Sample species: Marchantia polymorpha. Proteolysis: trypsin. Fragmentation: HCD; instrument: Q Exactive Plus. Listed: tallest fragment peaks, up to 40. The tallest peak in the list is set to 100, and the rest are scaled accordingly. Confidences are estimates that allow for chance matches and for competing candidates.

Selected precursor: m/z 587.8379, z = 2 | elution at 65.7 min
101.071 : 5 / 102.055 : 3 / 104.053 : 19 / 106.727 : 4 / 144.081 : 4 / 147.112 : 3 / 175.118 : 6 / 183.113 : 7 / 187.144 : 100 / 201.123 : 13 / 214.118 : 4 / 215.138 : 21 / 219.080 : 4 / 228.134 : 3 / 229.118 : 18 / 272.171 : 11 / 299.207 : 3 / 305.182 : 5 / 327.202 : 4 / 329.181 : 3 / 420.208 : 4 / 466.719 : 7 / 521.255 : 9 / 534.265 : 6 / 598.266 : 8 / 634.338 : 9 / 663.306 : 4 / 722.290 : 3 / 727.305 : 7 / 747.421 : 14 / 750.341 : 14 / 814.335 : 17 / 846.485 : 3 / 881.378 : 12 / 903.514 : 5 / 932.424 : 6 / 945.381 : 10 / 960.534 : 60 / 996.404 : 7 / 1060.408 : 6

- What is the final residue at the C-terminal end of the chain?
  Lysine, i.e. K.

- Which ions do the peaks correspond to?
  147.112 y1 | 305.182 y3 | 420.208 y4 | 521.255 y5 | 634.338 y6 | 747.421 y7 | 846.485 y8 | 903.514 y9 | 960.534 y10 | 215.138 b2 | 329.181 b4 | 201.123 y2-17 | 187.144 a2 | 214.118 int GGV | 228.134 int IGG | 327.202 int IGGV

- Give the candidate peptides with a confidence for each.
  TIGGVLLTDSAK (prob. 99%)

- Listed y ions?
  y1, y3, y4, y5, y6, y7, y8, y9 and y10.

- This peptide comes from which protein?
  20 kDa chaperonin, chloroplastic (AXG93_1040s1240, A0A176VF36), residues 178 to 189.

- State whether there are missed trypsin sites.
  Count: 0.

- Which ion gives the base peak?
  The ion at m/z 187.144 is a2, corresponding to the first 2 residues (TI), charge 1+, minus CO.